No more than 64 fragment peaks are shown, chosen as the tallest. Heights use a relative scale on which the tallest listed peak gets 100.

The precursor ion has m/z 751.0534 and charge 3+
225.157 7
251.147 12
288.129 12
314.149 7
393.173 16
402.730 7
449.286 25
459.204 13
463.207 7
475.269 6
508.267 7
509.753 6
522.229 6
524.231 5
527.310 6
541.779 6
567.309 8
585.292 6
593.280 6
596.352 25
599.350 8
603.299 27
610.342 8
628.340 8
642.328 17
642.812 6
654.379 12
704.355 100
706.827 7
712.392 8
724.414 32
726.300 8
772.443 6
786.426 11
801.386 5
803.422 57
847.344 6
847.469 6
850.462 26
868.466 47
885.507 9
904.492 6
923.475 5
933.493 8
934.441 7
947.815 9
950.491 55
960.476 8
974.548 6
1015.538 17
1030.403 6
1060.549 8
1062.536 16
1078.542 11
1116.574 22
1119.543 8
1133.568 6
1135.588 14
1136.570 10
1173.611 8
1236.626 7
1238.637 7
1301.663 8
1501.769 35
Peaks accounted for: 603.299 y5; 704.355 y6 +T; 803.422 y7 +V; 950.491 y8 +F; 1078.542 y9 +Q; 1135.588 y10 +G; 1236.626 y11 +T; 251.147 b2 +HL; 449.286 b4 +VV; 596.352 b5 +F; 724.414 b7 +GA; 868.466 b9 +SG; 1015.538 b10 +F; 508.267 b10++; 1116.574 b11 +T; 1173.611 b12 +G; 1301.663 b13 +Q; 585.292 y5-H2O; 1060.549 y9-H2O; 850.462 b9-H2O; 642.328 b13-H2O++; 642.812 b13-NH3++; 393.173 int. SGFT; 459.204 int. VTEE
Hits:
#1 HLVVFGASGFTGQFVTEEVAR (confidence 99%)
Chemical formula: C103H155N27O30
Theoretical neutral mass: 2250.1433 Da
Precursor error: -2.2 ppm
Intensity explained: 63%
Protein: Saccharopine dehydrogenase-like oxidoreductase (Sccpdh, Q8R127)
Position in protein: 9-29
Protein's organism: Mus musculus
Order not fixed by the main ion series: H1-L2, G6-A7, S8-G9, E17-R21

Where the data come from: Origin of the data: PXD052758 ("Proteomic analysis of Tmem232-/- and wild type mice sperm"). The sample originates from Mus musculus. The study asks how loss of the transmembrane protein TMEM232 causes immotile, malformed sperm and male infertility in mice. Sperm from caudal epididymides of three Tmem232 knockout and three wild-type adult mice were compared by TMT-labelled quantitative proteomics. Experimental condition: material: sperm from caudal epididymis; time: 8 weeks old; multiplexed genotypes: Tmem232 knockout and wild type. The enzyme used for digestion was trypsin. Spectra from timsTOF Pro. The software merged each recognised isotope cluster into one peak at charge 1.